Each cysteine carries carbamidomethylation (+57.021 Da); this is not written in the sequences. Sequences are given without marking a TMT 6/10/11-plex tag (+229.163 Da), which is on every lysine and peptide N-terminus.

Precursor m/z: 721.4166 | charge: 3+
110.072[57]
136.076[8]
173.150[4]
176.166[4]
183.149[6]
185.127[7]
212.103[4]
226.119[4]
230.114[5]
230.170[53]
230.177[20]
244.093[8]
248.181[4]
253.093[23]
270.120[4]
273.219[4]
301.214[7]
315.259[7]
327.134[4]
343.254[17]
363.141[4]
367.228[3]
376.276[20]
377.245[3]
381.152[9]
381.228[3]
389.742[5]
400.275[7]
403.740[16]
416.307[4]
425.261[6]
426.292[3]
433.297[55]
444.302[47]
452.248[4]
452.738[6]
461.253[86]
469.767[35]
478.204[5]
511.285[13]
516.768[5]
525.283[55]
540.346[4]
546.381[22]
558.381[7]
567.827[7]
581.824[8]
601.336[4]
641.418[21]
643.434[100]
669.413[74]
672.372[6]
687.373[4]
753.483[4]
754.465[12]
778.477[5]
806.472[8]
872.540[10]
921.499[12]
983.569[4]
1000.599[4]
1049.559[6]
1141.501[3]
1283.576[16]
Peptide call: LTPQHDQIQTQPLGK (0.99)
Modified residues: only the fixed ones
Chemical formula: C90[13C]8H162N24[15N]2O28
Monoisotopic mass: 2161.2261 Da
Mass error: +0.9 ppm
Bonds covered: 12 of 14
Source protein: mRNA-decapping enzyme 1A (DCP1A, Q9NPI6)
Protein positions: 400-414
Species: Homo sapiens
Peaks accounted for: 376.276: y1 | 433.297: y2 | 546.381: y3 | 643.434: y4 | 872.540: y6 | 1000.599: y7 | 343.254: b1 | 444.302: b2 | 669.413: b4 | 806.472: b5 | 403.740: b5^2+ | 921.499: b6 | 461.253: b6^2+ | 1049.559: b7 | 525.283: b7^2+ | 581.824: b8^2+ | 754.465: y5-17 | 983.569: y7-17 | 426.292: b2-18 | 452.248: b6-18^2+ | 452.738: b6-17^2+ | 516.768: b7-17^2+ | 687.373: b10-18^2+ | 315.259: a1 | 416.307: a2 | 641.418: a4 | 778.477: a5 | 212.103: internal-QT-18 | 226.119: internal-PQ | 230.114: internal-QT | 244.093: internal-DQ | 253.093: internal-HD | 381.152: internal-QHD | 478.204: internal-PQHD | 110.072: immonium H | 230.170: tag ion

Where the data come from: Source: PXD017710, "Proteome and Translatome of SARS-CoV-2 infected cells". This one is from Homo sapiens. Conditions of this sample: run type: fraction series; material: cells; fraction: 5. Protease for the digest: trypsin. MS2 spectra: HCD, acquired on Q Exactive HF.